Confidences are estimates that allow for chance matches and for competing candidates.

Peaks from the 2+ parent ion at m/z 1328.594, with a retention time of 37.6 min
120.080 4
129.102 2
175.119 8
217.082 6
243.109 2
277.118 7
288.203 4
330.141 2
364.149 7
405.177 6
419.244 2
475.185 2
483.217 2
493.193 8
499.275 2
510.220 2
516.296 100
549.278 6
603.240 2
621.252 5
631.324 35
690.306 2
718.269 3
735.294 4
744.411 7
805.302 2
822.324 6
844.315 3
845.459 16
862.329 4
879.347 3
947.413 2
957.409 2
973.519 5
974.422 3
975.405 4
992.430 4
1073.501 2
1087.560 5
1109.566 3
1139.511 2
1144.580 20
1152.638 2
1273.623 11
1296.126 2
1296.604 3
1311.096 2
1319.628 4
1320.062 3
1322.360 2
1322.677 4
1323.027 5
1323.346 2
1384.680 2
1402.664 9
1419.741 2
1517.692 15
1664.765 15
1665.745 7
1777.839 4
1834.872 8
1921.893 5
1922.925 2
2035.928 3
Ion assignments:
  175.119 y1
  288.203 y2
  419.244 y3
  516.296 y4
  631.324 y5
  744.411 y6
  845.459 y7
  973.519 y8
  1087.560 y9
  1144.580 y10
  1273.623 y11
  1402.664 y12
  1517.692 y13
  1664.765 y14
  1777.839 y15
  1834.872 y16
  1921.893 y17
  2035.928 y18
  217.082 b2
  364.149 b3
  493.193 b4
  621.252 b5
  735.294 b6
  822.324 b7
  879.347 b8
  992.430 b9
  1139.511 b10
  499.275 y4-NH3
  1073.501 y19-H2O++
  475.185 b4-H2O
  603.240 b5-H2O
  718.269 b6-NH3
  805.302 b7-NH3
  862.329 b8-NH3
  974.422 b9-H2O
  975.405 b9-NH3
  243.109 internal-QN
  277.118 internal-EF
  330.141 internal-QNS
  405.177 internal-FEQ
  120.080 imm. F
Proposed peptides:
  SEFEQNSGLFDEEGNQTIDPMLR (99%)
Modifications: none
Matched intensity: 85%
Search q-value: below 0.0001
Measured neutral mass: 2655.173 Da
Order taken from the database: S1-E2

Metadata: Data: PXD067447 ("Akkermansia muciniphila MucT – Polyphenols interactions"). Sampled organism(s): Akkermansia muciniphila ATCC BAA-835. Conditions of this sample: strain: MucT (ATCC BAA-835); material: cells; medium: basal medium; treatment: vehicle control; time: 21 h. The sample was digested using trypsin. Instrument and fragmentation method: Orbitrap Exploris 480, HCD.